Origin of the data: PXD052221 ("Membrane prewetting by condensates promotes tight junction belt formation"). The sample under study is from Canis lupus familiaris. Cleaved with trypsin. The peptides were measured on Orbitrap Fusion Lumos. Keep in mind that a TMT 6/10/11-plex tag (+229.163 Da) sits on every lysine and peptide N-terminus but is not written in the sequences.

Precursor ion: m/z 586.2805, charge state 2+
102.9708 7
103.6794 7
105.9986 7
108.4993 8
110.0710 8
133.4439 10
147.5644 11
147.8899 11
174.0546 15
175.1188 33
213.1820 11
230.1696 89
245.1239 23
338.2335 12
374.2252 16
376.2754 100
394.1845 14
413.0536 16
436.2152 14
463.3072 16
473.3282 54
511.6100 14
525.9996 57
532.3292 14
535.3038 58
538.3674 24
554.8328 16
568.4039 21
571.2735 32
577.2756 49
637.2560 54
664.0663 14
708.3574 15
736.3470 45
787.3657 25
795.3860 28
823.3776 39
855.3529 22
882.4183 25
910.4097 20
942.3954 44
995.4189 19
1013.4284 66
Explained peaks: y(1) (175.12), y(4) (436.22), y(8) (855.35), b(2) (374.23), b(5) (736.35), b(6) (823.38), b(7) (910.41), y(2)-NH3 (245.12), y(5)-NH3 (637.26), a(6) (795.39), a(7) (882.42), precursor-H2O 2+ (577.28), intact tag (230.17)
ID: SGSGW[Dioxidation]SSSR
Conf.: very likely
Not ruled out: n/a
Elemental formula: C44[13C]4H75N14[15N]O19
Precursor mass error: -0.3 ppm
Bond coverage: 6 of 8
Taxon: Homo sapiens
Precursor neutral mass: 1170.546 Da
Residues whose order the peaks leave open: S3-W5